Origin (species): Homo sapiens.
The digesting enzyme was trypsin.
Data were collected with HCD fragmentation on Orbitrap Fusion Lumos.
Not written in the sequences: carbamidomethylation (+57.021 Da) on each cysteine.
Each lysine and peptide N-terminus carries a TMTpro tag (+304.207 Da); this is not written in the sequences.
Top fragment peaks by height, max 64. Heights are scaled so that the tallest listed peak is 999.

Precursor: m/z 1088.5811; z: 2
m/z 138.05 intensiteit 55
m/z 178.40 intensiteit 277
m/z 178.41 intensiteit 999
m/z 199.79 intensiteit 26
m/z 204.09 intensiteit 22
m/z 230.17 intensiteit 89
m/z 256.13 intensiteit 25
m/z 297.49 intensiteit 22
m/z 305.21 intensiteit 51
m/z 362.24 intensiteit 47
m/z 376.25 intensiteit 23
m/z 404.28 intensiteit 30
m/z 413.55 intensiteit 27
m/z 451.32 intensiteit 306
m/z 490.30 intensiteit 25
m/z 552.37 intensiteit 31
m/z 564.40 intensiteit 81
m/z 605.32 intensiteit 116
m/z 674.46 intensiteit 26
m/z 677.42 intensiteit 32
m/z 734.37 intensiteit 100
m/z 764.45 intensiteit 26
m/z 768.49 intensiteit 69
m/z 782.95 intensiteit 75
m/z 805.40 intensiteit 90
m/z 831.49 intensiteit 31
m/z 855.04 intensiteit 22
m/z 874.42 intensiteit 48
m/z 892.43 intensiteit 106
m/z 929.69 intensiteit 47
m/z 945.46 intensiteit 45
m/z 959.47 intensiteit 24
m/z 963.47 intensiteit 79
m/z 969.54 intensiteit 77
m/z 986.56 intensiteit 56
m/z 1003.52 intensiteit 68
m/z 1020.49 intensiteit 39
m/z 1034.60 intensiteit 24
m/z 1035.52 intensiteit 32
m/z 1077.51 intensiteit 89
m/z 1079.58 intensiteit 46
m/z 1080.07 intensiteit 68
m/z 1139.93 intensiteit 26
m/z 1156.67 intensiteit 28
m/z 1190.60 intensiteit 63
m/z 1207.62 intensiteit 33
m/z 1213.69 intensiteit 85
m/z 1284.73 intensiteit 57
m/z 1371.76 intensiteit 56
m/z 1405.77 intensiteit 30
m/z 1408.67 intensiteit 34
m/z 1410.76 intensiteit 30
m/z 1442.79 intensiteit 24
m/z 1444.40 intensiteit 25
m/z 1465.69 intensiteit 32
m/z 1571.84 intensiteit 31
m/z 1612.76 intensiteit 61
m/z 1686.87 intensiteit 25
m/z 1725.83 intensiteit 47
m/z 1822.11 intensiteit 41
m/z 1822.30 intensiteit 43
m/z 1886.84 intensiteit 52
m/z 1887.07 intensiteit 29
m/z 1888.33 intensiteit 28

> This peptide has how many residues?
Its length is 15 residues.

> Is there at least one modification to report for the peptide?
Yes, report dioxidation on W11.

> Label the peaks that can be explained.
| m/z | ion |
|---|---|
| 305.21 | intact tag |
| 362.24 | b1 |
| 451.32 | y1 |
| 490.30 | b2 |
| 564.40 | y2 |
| 605.32 | b3 |
| 734.37 | b4 |
| 768.49 | y4 |
| 805.40 | b5 |
| 874.42 | b6-H2O |
| 892.43 | b6 |
| 945.46 | b7-H2O |
| 963.47 | b7 |
| 969.54 | y5-NH3 |
| 986.56 | y5 |
| 1020.49 | b8 |
| 1077.51 | b9 |
| 1079.58 | prec-H2O++ |
| 1080.07 | prec-NH3++ |
| 1156.67 | y7 |
| 1190.60 | b10 |
| 1213.69 | y8 |
| 1284.73 | y9 |
| 1371.76 | y10 |
| 1408.67 | b11 |
| 1442.79 | y11 |
| 1465.69 | b12 |
| 1571.84 | y12 |
| 1612.76 | b13 |
| 1686.87 | y13 |
| 1725.83 | b14 |

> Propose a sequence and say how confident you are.
1. GQDEASAGGIW(+31.99)GFIK	fairly high

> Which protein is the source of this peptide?
Protein PRRC1 (PRRC1, Q96M27), residues 204 to 218.

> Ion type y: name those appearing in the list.
y1, y2, y4, y5, y7, y8, y9, y10, y11, y12 and y13.